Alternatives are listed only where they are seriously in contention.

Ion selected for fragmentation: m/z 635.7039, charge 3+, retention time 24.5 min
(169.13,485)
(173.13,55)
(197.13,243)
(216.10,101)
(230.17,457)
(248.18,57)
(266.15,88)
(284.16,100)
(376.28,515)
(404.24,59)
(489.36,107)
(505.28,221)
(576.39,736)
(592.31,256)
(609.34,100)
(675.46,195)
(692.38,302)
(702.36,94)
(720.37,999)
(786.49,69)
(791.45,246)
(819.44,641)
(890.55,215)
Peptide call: [TMT6plex]-SSTSQVPVSQVSIK[TMT6plex] (99%)
Mass error: -4.5 ppm | Explained intensity: 97% | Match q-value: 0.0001 | Protein: Keratin, type I cytoskeletal 18 (krt18, Q7ZTS4) | Organism: Danio rerio | Order not fixed by the main ion series: S1-S2, P7-V8, S9-Q10
Fragment assignments:
169.13 → VP-CO internal
197.13 → VP internal
216.10 → SQ internal
230.17 → cleaved tag
266.15 → PVS-H2O internal
284.16 → PVS internal
376.28 → y1
404.24 → b2
489.36 → y2
505.28 → b3
576.39 → y3
592.31 → b4
675.46 → y4
692.38 → a5
702.36 → b5-H2O
720.37 → b5
786.49 → y5-NH3
791.45 → a6
819.44 → b6
890.55 → y6

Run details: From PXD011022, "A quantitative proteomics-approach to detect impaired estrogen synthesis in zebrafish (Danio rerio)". Species of origin: Danio rerio. The sample: material: liver; time: 21 days exposure. The digest was prepared with trypsin. Mass spectrometer: Q Exactive.